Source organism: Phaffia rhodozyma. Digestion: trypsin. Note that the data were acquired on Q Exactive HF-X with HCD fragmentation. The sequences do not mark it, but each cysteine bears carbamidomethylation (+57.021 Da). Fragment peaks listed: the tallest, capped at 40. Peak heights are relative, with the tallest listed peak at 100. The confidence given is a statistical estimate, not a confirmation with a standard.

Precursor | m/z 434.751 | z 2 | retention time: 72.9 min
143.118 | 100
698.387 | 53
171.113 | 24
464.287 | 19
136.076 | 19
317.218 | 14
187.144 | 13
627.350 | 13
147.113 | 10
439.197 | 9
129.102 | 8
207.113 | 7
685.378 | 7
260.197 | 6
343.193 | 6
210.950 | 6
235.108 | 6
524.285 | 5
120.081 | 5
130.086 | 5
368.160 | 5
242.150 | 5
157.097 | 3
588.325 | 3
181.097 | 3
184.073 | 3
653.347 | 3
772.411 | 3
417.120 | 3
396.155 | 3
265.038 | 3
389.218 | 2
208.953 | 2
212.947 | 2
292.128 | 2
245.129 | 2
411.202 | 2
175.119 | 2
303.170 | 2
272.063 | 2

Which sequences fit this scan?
{"GIAYFGLK": 0.99}

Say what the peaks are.
120.081  imm(F)
129.102  y1-H2O
130.086  y1-NH3
136.076  imm(Y)
143.118  a2
147.113  y1
171.113  b2
207.113  internal AY-CO
235.108  internal AY
242.150  b3
260.197  y2
317.218  y3
368.160  internal YFG
439.197  internal AYFG
464.287  y4
627.350  y5
698.387  y6

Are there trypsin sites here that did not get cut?
There are none.